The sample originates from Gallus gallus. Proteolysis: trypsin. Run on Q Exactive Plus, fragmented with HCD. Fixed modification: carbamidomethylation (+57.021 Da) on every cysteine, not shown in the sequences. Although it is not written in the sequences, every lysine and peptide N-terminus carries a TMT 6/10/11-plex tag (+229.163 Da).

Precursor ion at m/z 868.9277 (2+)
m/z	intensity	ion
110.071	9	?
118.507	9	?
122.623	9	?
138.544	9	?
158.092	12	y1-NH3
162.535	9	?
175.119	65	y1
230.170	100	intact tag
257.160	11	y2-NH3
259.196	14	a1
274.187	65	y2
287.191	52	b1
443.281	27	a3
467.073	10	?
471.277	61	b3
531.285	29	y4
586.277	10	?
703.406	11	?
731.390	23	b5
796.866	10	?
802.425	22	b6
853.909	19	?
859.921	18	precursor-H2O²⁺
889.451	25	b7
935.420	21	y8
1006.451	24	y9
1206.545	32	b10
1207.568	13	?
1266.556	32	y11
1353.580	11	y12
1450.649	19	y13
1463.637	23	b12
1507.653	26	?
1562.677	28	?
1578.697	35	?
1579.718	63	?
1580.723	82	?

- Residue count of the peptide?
  Its length is 14 residues.

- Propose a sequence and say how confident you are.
  GPSPYASMGEQEVR
Probability correct: 0.99

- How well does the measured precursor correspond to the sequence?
  Since the calculated m/z is 868.9274, the error works out to +0.4 ppm.